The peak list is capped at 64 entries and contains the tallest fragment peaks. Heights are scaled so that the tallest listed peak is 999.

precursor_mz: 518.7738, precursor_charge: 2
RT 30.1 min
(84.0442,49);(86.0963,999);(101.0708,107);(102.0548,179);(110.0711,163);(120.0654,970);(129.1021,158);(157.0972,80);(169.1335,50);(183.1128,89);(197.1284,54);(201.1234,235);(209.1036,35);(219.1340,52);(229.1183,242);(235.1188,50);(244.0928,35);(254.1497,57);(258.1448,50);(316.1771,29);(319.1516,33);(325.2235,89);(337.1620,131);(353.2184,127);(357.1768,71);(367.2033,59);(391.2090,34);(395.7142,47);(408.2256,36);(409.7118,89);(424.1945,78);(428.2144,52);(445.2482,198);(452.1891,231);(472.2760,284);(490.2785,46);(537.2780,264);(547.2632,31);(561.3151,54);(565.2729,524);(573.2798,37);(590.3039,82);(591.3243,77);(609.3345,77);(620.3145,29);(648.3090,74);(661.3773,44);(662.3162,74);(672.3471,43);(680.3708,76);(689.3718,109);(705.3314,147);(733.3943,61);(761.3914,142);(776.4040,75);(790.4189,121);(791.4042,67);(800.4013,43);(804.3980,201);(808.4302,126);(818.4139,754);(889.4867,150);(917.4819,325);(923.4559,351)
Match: IDQAHPVGVT
Conf.: 99%
Formula: C45H73N13O15
Precursor error: -1.8 ppm
Bonds covered: 8 of 9
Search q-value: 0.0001
Termini: one end was not made by the enzyme
Stretches of unproven order: P6-V7
Annotation: Q-NH3 immonium (84.04), L/I immonium (86.10), Q immonium (101.07), y(1)-H2O (102.05), H immonium (110.07), y(1) (120.07), int. VG-CO (129.10), int. VG (157.10), int. PV-CO (169.13), int. PV (197.13), a(2) (201.12), int. AH (209.10), y(2) (219.13), b(2) (229.12), int. HP (235.12), int. DQ (244.09), int. PVG (254.15), y(3)-H2O (258.14), int. QAH (337.16), int. PVGV (353.22), b(3) (357.18), int. HPVG (391.21), y(8)-H2O 2+ (395.71), b(8) 2+ (409.71), b(4) (428.21), int. DQAH (452.19), y(5) (472.28), a(5) (537.28), b(5)-H2O (547.26), b(5) (565.27), y(6)-H2O (591.32), y(6) (609.33), y(7) (680.37), a(7) (733.39), b(7) (761.39), y(8)-H2O (790.42), y(8)-NH3 (791.40), b(8)-H2O (800.40), y(8) (808.43), b(8) (818.41), a(9) (889.49), b(9) (917.48), y(9) (923.46)

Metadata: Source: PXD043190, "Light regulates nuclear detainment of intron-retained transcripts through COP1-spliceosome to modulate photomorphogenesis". Sample species: Arabidopsis thaliana. Sample details: genotype: DCS1 overexpression (YFP tag); treatment: immunoprecipitation bait DCS1 (YFP tag). The protein sample was treated with trypsin for digestion. Run on Orbitrap Fusion, fragmented with HCD.